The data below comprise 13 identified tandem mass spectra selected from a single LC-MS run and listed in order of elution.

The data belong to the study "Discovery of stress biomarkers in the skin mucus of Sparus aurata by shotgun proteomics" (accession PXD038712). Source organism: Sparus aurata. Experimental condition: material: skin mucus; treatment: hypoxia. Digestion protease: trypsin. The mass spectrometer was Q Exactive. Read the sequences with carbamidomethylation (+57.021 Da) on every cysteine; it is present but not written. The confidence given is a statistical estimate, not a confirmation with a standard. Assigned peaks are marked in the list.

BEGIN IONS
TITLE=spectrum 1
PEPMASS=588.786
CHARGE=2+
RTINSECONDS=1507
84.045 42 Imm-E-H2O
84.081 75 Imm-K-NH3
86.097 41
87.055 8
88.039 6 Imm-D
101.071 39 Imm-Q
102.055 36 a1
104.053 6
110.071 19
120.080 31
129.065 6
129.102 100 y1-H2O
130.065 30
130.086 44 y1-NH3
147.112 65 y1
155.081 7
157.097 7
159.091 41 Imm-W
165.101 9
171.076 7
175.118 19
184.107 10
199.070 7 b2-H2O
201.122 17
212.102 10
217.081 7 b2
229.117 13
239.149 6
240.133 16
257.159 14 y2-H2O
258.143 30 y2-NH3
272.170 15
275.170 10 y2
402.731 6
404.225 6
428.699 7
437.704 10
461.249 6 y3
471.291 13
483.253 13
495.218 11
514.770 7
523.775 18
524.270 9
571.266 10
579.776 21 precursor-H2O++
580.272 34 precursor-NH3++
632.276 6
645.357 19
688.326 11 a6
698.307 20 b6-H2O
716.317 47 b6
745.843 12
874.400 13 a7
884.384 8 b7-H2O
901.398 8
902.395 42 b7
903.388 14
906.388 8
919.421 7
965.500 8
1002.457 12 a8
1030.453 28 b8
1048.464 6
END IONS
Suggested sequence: ESVRDEWQK
Estimated confidence: 0.99
Modifications: none; Molecular formula: C50H77N15O18; Monoisotopic mass: 1175.5571 Da; Matched intensity: 61%; Cleavages seen: 4 of 8; Species: Sparus aurata

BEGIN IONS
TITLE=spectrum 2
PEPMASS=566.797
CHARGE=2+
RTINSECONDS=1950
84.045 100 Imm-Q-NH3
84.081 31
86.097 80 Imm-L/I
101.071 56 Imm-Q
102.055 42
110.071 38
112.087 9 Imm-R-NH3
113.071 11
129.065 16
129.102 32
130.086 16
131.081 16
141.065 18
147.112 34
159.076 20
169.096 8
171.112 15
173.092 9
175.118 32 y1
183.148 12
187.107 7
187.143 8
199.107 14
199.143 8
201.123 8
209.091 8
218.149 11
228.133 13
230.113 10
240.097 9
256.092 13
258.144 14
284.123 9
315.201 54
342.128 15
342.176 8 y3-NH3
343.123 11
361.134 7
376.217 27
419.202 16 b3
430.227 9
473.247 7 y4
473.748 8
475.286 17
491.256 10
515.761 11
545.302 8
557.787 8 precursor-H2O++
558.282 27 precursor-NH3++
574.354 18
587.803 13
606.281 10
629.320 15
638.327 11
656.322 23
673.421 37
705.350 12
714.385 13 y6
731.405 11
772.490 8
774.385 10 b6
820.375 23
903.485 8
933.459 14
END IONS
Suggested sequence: RFDLQNPSR
Estimated confidence: 0.98
Modifications: none; Molecular formula: C48H77N17O15; Monoisotopic mass: 1131.5785 Da; Matched intensity: 31%; Cleavages seen: 4 of 8

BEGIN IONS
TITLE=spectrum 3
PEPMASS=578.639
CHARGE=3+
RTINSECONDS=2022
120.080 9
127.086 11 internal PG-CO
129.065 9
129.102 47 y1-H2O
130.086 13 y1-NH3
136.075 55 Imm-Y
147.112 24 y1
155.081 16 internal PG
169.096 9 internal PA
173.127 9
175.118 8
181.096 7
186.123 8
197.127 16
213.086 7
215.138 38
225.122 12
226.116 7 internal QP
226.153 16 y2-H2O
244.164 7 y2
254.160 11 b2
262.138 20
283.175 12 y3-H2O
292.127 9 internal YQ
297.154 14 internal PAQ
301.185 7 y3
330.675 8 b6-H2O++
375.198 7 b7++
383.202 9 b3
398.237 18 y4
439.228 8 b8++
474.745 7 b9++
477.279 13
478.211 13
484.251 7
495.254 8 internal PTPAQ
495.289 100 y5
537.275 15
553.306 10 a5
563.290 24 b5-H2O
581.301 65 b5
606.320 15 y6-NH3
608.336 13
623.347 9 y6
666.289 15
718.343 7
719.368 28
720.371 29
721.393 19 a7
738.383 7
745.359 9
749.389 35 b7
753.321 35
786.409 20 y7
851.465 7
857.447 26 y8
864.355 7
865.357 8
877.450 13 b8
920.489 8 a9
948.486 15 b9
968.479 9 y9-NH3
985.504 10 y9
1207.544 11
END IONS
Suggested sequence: RPEPTPAQAYQPPGPK
Estimated confidence: 0.99
Modifications: none; Molecular formula: C78H120N22O23; Monoisotopic mass: 1732.8897 Da; Matched intensity: 66%; Cleavages seen: 12 of 15; Species: Sparus aurata

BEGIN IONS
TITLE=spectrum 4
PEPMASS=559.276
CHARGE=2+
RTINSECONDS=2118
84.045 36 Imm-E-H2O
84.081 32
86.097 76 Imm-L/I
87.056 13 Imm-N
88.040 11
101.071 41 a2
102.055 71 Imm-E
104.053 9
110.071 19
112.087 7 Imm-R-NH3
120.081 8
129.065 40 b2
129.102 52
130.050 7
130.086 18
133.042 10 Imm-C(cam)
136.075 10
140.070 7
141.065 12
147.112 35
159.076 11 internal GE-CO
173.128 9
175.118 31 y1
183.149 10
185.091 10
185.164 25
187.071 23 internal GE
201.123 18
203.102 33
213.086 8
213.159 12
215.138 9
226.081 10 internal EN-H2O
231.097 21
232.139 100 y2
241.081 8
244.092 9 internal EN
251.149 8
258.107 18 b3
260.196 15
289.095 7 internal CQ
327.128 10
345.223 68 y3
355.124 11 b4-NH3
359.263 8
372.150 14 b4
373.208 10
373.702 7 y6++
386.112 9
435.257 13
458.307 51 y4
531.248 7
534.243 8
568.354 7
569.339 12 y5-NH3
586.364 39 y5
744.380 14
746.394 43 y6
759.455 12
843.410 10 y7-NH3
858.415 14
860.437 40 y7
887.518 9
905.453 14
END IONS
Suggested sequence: AGENCQLLGR
Estimated confidence: 0.99
Modifications: only the fixed ones; Molecular formula: C44H76N16O16S; Monoisotopic mass: 1116.5346 Da; Matched intensity: 60%; Cleavages seen: 8 of 9; Species: Sparus aurata

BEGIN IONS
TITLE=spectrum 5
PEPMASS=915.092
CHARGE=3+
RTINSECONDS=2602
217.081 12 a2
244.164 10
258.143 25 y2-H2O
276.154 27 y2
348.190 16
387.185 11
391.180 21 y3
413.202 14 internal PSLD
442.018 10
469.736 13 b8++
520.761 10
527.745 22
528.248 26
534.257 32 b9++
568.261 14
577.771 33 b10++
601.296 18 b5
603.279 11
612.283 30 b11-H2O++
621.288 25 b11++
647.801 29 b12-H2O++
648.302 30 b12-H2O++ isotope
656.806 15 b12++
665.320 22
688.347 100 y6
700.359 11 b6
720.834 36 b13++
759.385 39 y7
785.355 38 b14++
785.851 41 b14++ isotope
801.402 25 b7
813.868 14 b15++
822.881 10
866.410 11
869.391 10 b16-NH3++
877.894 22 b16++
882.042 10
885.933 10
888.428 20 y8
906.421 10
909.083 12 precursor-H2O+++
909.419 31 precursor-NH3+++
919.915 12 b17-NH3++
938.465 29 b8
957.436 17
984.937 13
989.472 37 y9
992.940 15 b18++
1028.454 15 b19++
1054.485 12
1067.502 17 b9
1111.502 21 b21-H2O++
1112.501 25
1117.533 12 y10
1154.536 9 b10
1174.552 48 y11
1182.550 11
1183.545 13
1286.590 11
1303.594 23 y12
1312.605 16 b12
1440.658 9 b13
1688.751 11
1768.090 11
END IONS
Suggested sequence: DESIRVTHESSAQEGQTEAPSLDEK
Estimated confidence: 0.99
Modifications: none; Molecular formula: C111H179N33O48; Monoisotopic mass: 2742.2580 Da; Matched intensity: 75%; Cleavages seen: 17 of 24

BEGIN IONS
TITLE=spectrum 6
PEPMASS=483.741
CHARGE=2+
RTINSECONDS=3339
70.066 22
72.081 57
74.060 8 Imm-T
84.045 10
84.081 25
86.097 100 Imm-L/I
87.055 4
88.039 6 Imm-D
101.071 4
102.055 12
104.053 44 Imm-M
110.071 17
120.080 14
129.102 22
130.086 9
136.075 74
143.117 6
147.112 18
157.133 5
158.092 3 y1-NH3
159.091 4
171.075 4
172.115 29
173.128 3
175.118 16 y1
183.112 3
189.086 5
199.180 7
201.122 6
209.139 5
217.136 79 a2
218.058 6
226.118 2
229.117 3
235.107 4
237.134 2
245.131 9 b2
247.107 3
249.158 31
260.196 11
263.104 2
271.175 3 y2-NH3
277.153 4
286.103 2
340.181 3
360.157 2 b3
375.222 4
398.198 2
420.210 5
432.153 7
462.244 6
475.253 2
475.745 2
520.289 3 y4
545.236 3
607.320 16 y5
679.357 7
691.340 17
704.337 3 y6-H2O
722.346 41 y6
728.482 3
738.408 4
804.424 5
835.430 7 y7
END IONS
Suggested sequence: MIDSTMLR
Estimated confidence: 0.99
Modifications: none; Molecular formula: C39H71N11O13S2; Monoisotopic mass: 965.4674 Da; Matched intensity: 40%; Cleavages seen: 5 of 7; Species: Sparus aurata

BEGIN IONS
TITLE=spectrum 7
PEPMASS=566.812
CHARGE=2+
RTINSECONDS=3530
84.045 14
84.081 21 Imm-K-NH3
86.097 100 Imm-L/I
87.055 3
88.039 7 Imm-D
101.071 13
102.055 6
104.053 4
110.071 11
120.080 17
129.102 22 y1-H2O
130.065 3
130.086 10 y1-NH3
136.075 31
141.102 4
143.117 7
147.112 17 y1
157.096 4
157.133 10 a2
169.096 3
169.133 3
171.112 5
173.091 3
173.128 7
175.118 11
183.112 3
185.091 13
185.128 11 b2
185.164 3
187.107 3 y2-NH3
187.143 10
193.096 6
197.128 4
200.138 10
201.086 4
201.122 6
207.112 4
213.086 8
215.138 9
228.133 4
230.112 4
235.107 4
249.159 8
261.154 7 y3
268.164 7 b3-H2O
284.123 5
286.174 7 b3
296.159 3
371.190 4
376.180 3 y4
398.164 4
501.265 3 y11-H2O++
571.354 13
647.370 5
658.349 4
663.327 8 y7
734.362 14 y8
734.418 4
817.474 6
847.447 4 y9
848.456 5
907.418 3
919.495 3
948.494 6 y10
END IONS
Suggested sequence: IATLASSLDGGK
Estimated confidence: 0.99
Modifications: none; Molecular formula: C48H85N13O18; Monoisotopic mass: 1131.6136 Da; Matched intensity: 46%; Cleavages seen: 7 of 11; Species: Sparus aurata

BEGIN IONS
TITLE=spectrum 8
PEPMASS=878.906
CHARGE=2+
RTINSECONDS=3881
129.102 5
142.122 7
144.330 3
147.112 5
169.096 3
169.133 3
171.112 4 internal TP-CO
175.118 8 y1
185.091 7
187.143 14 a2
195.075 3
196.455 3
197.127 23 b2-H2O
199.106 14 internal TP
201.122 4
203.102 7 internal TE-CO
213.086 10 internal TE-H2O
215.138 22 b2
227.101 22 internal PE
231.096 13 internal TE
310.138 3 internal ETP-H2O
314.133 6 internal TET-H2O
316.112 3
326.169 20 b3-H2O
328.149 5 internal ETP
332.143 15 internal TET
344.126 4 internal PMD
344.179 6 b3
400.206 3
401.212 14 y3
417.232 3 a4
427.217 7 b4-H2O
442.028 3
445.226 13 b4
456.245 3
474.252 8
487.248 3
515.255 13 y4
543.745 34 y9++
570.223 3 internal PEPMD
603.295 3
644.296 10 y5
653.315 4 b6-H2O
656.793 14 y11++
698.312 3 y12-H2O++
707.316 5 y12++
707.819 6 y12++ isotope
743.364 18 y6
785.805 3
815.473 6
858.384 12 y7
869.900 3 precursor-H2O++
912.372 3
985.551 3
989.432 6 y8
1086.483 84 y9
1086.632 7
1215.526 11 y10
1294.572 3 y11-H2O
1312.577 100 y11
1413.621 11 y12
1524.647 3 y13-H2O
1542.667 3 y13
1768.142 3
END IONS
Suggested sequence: LTETPEPMDVENPER
Estimated confidence: 0.99
Modifications: none; Molecular formula: C73H117N19O29S; Monoisotopic mass: 1755.7985 Da; Matched intensity: 87%; Cleavages seen: 12 of 14; Species: Sparus aurata

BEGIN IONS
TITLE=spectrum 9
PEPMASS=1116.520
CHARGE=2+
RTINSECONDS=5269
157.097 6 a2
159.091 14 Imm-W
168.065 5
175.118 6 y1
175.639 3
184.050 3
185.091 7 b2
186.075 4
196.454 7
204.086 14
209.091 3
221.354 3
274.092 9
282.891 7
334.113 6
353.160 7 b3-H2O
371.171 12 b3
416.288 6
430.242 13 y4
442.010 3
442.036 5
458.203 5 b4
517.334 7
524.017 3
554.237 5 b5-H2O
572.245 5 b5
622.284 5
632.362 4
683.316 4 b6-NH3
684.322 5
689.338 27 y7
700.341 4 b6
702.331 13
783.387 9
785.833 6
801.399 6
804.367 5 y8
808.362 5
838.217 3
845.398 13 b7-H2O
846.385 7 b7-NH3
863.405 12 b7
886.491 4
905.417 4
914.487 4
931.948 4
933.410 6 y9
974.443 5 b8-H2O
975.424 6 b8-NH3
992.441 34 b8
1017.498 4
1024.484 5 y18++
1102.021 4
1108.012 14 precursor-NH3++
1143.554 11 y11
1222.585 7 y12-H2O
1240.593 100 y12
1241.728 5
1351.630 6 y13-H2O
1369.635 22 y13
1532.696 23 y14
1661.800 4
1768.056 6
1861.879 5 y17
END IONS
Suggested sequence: SPWSNKYEPPIEDGAMPSAR
Estimated confidence: 0.99
Modifications: none; Molecular formula: C98H146N26O32S; Monoisotopic mass: 2231.0317 Da; Matched intensity: 68%; Cleavages seen: 13 of 19; Species: Sparus aurata

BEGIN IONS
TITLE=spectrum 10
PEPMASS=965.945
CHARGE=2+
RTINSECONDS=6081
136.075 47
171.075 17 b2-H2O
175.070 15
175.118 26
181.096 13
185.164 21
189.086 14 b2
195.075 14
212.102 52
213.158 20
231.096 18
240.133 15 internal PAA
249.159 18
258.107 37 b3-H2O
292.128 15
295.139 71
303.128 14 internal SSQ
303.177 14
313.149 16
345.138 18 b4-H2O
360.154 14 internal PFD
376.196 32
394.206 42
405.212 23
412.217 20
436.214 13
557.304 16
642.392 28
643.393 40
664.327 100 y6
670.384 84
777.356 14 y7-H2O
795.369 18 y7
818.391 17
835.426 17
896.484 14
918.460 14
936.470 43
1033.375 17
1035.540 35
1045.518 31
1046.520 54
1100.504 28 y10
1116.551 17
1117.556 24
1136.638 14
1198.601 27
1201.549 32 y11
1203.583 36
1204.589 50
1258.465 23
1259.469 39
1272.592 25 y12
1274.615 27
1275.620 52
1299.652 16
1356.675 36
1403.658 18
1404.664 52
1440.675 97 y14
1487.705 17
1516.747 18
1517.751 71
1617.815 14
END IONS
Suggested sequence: STSSQPAATGFTMPFDTGK
Estimated confidence: 0.90
Modifications: none; Molecular formula: C83H127N21O30S; Monoisotopic mass: 1929.8778 Da; Matched intensity: 23%; Cleavages seen: 7 of 18; Species: Sparus aurata
Probable second peptide in the scan: NPTVLEASAGAVQNLCAGR (2+), giving y1 175.118, b2 212.102, y3 303.177, b3 313.149, b4 412.217, y7 818.391, y10 1045.518, y11 1116.551, y12 1203.583, y13 1274.615, y14 1403.658, y15 1516.747

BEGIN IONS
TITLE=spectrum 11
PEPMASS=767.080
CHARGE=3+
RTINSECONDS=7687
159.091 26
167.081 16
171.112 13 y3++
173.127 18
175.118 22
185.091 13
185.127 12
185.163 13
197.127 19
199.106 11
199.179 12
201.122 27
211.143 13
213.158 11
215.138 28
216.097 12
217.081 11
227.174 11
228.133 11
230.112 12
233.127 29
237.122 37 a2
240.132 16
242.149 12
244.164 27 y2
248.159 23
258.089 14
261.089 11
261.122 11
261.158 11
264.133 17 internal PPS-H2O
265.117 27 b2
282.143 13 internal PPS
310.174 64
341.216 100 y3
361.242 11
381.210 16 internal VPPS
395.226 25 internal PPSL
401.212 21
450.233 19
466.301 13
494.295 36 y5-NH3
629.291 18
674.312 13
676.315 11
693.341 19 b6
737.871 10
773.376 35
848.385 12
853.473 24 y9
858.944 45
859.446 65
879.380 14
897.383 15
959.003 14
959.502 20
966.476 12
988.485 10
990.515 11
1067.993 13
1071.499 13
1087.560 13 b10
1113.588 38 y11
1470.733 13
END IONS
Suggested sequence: TYITDVPPSLVPYTSGPAVPPK
Estimated confidence: 0.90
Modifications: none; Molecular formula: C108H167N23O32; Monoisotopic mass: 2298.2148 Da; Matched intensity: 31%; Cleavages seen: 7 of 21; Species: Sparus aurata

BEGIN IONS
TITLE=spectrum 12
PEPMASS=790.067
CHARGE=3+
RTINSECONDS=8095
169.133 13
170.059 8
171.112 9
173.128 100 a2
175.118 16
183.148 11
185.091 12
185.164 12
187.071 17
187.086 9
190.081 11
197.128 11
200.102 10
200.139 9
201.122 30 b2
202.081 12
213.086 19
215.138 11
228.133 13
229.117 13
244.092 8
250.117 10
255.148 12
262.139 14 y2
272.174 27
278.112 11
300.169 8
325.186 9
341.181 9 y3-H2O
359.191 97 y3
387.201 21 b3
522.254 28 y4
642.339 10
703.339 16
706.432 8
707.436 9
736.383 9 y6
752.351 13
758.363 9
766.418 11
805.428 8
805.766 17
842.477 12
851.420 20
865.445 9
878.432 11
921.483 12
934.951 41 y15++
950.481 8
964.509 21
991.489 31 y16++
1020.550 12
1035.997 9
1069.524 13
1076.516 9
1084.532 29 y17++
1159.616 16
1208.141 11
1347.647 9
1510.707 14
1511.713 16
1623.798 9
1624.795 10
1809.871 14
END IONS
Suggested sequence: SIWLNSQFREEEITLYPDK
Estimated confidence: 0.90
Modifications: none; Molecular formula: C108H162N26O34; Monoisotopic mass: 2367.1747 Da; Matched intensity: 39%; Cleavages seen: 7 of 18; Species: Sparus aurata

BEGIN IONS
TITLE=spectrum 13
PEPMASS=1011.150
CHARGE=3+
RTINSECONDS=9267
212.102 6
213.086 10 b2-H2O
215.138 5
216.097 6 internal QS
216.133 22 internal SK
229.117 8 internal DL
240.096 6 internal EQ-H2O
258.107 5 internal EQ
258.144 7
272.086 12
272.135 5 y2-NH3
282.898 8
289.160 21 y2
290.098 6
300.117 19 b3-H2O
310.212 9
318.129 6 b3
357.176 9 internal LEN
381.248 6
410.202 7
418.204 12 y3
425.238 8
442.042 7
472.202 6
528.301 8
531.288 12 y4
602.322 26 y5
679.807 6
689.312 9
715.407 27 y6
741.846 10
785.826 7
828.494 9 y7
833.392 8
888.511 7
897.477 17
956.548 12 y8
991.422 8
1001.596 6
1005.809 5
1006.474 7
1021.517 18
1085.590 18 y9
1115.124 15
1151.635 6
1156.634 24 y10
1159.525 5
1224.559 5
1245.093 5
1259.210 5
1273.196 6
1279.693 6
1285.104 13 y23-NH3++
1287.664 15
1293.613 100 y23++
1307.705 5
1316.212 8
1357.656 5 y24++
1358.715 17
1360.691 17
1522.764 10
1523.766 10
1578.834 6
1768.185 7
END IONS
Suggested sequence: [+42.0106]-STSKSNM[+15.9949]SDLGQSLYAM[+15.9949]AEQLIALENR
Estimated confidence: 0.90
Modifications: acetylation on the N-terminus, oxidation on M7 and oxidation on M17; Molecular formula: C125H207N35O48S2; Monoisotopic mass: 3030.4274 Da; Matched intensity: 52%; Cleavages seen: 11 of 26; Species: Sparus aurata